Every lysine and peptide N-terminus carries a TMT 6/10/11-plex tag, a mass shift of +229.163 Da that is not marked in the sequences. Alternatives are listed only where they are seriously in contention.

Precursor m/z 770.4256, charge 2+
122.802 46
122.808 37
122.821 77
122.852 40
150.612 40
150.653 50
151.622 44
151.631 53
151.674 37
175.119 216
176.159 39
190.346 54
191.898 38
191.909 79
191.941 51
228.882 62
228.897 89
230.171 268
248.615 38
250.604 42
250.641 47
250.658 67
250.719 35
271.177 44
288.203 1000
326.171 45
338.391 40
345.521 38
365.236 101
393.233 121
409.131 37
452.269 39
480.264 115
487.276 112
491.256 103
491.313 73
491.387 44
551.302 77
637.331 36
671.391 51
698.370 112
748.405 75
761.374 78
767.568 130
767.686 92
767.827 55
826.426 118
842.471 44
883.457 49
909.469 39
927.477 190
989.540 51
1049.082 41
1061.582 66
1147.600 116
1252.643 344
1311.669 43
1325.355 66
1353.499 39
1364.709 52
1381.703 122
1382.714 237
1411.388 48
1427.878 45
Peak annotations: 175.119 (y1), 230.171 (cleaved tag), 271.177 (y2-NH3), 288.203 (y2), 326.171 (internal PLD), 365.236 (a1), 393.233 (b1), 452.269 (a2), 480.264 (b2), 551.302 (b3), 698.370 (b4), 826.426 (b6), 842.471 (y8), 909.469 (b7-H2O), 927.477 (b7), 989.540 (y9), 1147.600 (y11), 1252.643 (b10)
Likeliest peptide: YSAFAGTPLDLR - 99%
Mods: only the fixed ones
Calculated mass: 1538.8296 Da
Precursor mass error: +4.6 ppm
Share of listed intensity explained: 52%
Observed mass: 1538.837 Da
Order taken from the database: A5-G6, P8-D10

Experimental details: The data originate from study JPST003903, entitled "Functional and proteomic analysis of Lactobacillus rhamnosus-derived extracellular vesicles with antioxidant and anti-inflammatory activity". The sample was obtained from Lacticaseibacillus rhamnosus. Conditions of this sample: strain: BS-Pro-8 (KCTC 15876BP); material: bacterial vesicles (extracellular vesicles and cell-derived vesicles, pooled); method: TMT 6-plex, nano-LC C18, Orbitrap Exploris 480; tmt channels: extracellular vesicles and cell-derived vesicles. Digestion enzyme: trypsin. Fragment ions were generated by HCD.